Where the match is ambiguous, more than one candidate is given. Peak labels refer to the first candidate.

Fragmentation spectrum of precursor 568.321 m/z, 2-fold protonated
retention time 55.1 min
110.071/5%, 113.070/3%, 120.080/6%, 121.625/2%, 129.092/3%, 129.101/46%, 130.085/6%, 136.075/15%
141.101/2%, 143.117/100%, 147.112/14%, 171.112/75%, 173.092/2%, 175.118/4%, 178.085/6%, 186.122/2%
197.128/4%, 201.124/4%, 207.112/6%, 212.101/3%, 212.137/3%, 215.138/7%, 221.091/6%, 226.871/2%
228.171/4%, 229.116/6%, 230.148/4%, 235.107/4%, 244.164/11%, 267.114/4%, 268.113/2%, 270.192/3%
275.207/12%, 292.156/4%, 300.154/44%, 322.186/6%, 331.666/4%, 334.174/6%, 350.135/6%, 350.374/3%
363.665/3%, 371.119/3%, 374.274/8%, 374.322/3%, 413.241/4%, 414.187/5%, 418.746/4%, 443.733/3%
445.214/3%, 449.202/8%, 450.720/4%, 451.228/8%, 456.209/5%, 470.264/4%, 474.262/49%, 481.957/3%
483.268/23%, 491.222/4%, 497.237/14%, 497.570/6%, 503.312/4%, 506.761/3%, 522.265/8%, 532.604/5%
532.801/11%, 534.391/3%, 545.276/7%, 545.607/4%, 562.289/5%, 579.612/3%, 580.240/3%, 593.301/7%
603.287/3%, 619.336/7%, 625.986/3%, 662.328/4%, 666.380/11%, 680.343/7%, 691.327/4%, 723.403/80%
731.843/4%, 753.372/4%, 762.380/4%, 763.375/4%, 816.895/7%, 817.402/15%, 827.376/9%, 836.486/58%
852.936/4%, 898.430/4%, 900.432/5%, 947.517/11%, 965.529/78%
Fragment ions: 129.101 = y1-H2O, 130.085 = y1-NH3, 136.075 = immonium Y, 143.117 = a2, 147.112 = y1, 171.112 = b2, 201.124 = int. VE-CO, 221.091 = int. GY, 228.171 = int. VK, 229.116 = int. VE, 275.207 = y2, 300.154 = b3, 334.174 = int. LGY, 350.135 = int. GYE, 374.274 = y3, 413.241 = b4, 418.746 = y7^2, 449.202 = int. GYEV, 470.264 = b5, 474.262 = y8-H2O^2, 483.268 = y8^2, 503.312 = y4, 532.801 = y9^2, 666.380 = y5, 723.403 = y6, 836.486 = y7, 947.517 = y8-H2O, 965.529 = y8
Best candidate: AVELGYEVKK
Probability: 99%
Modifications: none | Chemical formula: C52H86N12O16 | Monoisotopic mass: 1134.6285 Da | Backbone bonds with an ion: 9 of 9 | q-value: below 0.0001 | Protein: D-ribose ABC transporter substrate-binding protein (WMQ36_02005, A0ABV1D021) | Location: 100-109 | Species: Enterocloster hominis | Residues whose order the peaks leave open: none

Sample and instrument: Sample details: material: cell lysate; treatment: vehicle (DMSO); time: 4 h. enzyme=trypsin. Instrument = Orbitrap Fusion.